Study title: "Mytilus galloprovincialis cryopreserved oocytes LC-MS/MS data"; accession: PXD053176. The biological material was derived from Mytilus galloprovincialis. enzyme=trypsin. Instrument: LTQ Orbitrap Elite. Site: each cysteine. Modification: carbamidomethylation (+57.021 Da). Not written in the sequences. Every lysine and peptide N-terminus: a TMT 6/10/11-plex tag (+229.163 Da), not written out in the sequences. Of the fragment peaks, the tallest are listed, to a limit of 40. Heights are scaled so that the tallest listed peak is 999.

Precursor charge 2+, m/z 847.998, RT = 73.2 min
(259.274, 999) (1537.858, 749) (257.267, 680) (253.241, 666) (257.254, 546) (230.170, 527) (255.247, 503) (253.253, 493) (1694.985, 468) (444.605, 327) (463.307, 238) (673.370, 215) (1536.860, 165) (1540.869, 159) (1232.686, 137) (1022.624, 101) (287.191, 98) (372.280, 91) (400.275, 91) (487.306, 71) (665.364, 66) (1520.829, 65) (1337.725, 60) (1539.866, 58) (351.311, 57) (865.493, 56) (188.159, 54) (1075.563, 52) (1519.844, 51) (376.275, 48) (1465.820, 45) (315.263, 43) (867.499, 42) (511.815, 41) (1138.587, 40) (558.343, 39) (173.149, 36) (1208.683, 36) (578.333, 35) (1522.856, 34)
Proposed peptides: {"GLSADKSDSK": "99%"}
Monoisotopic mass: 1693.9819 Da; Explained intensity: 28%; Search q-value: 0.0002; Measured neutral mass: 1693.981 Da; Order taken from the database: none
What each peak is: 230.170 [cleaved tag], 287.191 [b1+], 372.280 [a2+], 376.275 [y1+], 400.275 [b2+], 463.307 [y2+], 487.306 [b3+], 511.815 [y5++], 558.343 [b4+], 578.333 [y3+], 665.364 [y4+], 673.370 [b5+], 1022.624 [y5+], 1208.683 [y7+], 1232.686 [b8+], 1694.985 [prec+]